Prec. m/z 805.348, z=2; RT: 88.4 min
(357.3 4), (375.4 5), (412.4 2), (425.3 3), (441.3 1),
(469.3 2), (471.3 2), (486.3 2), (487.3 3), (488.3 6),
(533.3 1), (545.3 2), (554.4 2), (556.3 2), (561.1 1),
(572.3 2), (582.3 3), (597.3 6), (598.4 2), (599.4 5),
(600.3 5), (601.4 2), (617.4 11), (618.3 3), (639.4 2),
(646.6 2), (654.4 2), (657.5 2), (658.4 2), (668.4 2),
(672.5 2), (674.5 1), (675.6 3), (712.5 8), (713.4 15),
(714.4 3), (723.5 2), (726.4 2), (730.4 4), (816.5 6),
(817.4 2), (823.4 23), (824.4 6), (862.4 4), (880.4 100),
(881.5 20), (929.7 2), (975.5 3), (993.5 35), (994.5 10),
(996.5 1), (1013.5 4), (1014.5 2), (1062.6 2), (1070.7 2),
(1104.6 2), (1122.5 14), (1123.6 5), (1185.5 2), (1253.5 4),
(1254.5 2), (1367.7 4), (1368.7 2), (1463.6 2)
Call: LENMEIGPEGDM(+15.99)MK
Estimated probability: 0.50
Other contenders: LENMEIGPEGDMM(+15.99)K (0.45)
The fragments leave the site open.
From protein: Valine--tRNA ligase (valS, Q6MQK8)
Neutral mass: 1608.681 Da
Matched peaks (first sequence): {"y3": 425.3, "y5": 597.3, "y7": 823.4, "y7++": 412.4, "y8": 880.4, "y9": 993.5, "y10": 1122.5, "y11": 1253.5, "y12": 1367.7, "b3": 357.3, "b4": 488.3, "b5": 617.4, "b6": 730.4, "b9": 1013.5, "b11": 1185.5, "b13": 1463.6, "y8-H2O": 862.4, "y9-H2O": 975.5, "y10-H2O": 1104.6, "b5-H2O": 599.4, "b5-NH3": 600.3, "b6-H2O": 712.5, "b6-NH3": 713.4, "y5 M+1": 598.4, "b5-NH3 M+1": 601.4, "b5 M+1": 618.3, "b6-NH3 M+1": 714.4, "y7 M+1": 824.4, "y8 M+1": 881.5, "y9 M+1": 994.5, "b9 M+1": 1014.5, "y10 M+1": 1123.6, "y11 M+1": 1254.5, "y12 M+1": 1368.7}

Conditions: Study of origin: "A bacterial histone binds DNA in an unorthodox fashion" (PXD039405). The protein sample was treated with trypsin for digestion. Method used for fragmentation: CID. Expect fragment mass errors of up to 0.5 m/z.